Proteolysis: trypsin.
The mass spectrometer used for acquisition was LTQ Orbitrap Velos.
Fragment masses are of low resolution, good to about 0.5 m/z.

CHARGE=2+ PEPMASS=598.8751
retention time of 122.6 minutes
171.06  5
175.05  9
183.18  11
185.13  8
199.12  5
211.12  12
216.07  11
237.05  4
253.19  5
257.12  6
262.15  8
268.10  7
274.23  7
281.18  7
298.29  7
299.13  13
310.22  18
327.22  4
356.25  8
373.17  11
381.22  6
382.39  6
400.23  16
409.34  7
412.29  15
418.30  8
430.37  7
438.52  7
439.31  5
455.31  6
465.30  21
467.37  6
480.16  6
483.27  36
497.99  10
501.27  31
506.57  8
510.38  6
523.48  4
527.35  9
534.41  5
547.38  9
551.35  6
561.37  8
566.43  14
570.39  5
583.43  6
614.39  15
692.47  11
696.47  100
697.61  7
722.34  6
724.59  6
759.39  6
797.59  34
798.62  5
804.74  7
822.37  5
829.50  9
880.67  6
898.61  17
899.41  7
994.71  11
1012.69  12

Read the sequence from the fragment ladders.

The 2+ precursor at m/z 598.8751 corresponds to a neutral mass of 1195.736 Da.

Stepping through the y ions from the C-terminus, beginning from water plus a proton (19.018):
y1 175.05: +156.03 = R
y2 274.23: +99.18 = V
y3 373.17: +98.94 = V
y5 583.43: +210.26 = a gap that could be L/I + P
y6 696.47: +113.04 = L/I
y7 797.59: +101.12 = T
y8 898.61: +101.02 = T
y9 1012.69: +114.08 = N
Mass difference, last y ion to MH+: 184.05 = a gap that could be A + L/I, or P + S

The b ladder begins at 1.007 (a proton) and is read from the N-terminus:
b2 185.13: +184.12 = a gap that could be A + L/I, or P + S
b3 299.13: +114.00 = N
b4 400.23: +101.10 = T
b5 501.27: +101.04 = T
b6 614.39: +113.12 = L/I

From these steps alone: (184.12 Da)NTTL(210.26 Da)VVR. Mass does not tell L from I, so L stands for either.

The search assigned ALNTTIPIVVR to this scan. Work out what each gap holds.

184.12 Da is AL, whose residues add up to 184.121.
210.26 Da is PI, whose residues add up to 210.137.
Calculated mass 1195.729 Da; observed 1195.736 Da.

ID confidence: very strong
Identified fragments: 175.05 y1 | 185.13 b2 | 257.12 y2-NH3 | 274.23 y2 | 281.18 b3-H2O | 299.13 b3 | 356.25 y3-NH3 | 373.17 y3 | 400.23 b4 | 483.27 b5-H2O | 497.99 y9-H2O²⁺ | 501.27 b5 | 566.43 y5-NH3 | 583.43 y5 | 614.39 b6 | 696.47 y6 | 697.61 y6 isotope | 797.59 y7 | 798.62 y7 isotope | 898.61 y8 | 899.41 y8 isotope | 1012.69 y9